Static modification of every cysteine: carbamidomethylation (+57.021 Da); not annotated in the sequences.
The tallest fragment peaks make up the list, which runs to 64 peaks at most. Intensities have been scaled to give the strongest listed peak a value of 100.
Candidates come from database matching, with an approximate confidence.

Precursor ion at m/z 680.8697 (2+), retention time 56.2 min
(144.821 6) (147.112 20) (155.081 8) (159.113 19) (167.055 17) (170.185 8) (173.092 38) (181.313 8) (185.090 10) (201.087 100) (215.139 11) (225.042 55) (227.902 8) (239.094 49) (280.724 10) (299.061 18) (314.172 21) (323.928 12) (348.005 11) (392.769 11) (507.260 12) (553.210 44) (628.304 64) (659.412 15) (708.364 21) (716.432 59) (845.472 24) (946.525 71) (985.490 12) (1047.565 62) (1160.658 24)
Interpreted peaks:
mz,ion
147.11,y1
659.41,y6
716.43,y7
845.47,y8
946.53,y9
1047.57,y10
1160.66,y11
201.09,b2
314.17,b3
173.09,a2
215.14,int(LT)
Likeliest peptide: AELTTEGGLDVKK
P(correct): 99%
Chemical formula: C58H101N15O22
Theoretical neutral mass: 1359.7246 Da
Error: +0.2 ppm
Intensity explained: 53%
Bonds covered: 7 of 12
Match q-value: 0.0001
From protein: Pyridoxine 5'-phosphate synthase (pdxJ, Q3V7R4)
Position in protein: 102-114
Organism: Bdellovibrio bacteriovorus

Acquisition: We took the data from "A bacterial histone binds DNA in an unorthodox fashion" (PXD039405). Experimental condition: organism: Bdellovibrio bacteriovorus; material: cells; extract: whole cell extract; method: Q Exactive, HCD, 120 min gradient. The protein sample was treated with trypsin for digestion. Fragmentation = HCD.